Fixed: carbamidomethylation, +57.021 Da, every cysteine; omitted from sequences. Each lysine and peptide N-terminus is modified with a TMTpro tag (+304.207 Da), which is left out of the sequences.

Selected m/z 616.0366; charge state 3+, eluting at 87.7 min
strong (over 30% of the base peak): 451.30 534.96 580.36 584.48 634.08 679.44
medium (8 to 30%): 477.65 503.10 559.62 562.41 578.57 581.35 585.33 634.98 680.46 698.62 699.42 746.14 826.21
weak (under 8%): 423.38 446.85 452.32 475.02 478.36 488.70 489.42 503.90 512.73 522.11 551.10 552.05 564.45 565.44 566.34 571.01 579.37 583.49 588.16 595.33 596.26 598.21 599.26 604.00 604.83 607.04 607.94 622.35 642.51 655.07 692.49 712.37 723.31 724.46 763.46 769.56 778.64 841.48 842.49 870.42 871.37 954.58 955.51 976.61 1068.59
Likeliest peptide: LFFEINVVEK
Match probability: 99%
PTMs: only the fixed ones
Formula: C76[13C]14H142N14[15N]4O22
Calculated monoisotopic mass: 1845.0897 Da
Bonds covered: 7 of 9
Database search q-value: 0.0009
Protein: Cone cGMP-specific 3',5'-cyclic phosphodiesterase subunit alpha' (PDE6C, P51160)
Location: 528-537
Observed mass: 1845.088 Da
Residues whose order the peaks leave open: L1-F3
Ions assigned: {"584.48": "b7^2", "580.36": "y2", "634.08": "b8^2", "534.96": "b6^2", "451.30": "y1", "679.44": "y3", "698.62": "b9^2", "581.35": "y2+i", "503.10": "y6^2", "562.41": "y2-18", "477.65": "b5^2", "680.46": "y3+i", "841.48": "b4", "954.58": "b5", "452.32": "y1+i", "446.85": "y5^2", "1068.59": "b6", "955.51": "b5+i", "712.37": "b3", "778.64": "y4"}

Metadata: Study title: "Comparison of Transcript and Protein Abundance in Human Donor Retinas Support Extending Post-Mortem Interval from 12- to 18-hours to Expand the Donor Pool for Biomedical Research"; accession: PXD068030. Organism(s): Homo sapiens. Conditions of this sample: material: retina (macular punch inferior to fovea); mixed in multiplex: post-mortem interval 12 h and 18 h, 7 donors; fraction: high pH fraction 32% acetonitrile. Proteins were proteolysed with trypsin. Which instrument and fragmentation? Orbitrap Eclipse and CID. Expect fragment mass errors of up to 0.5 m/z.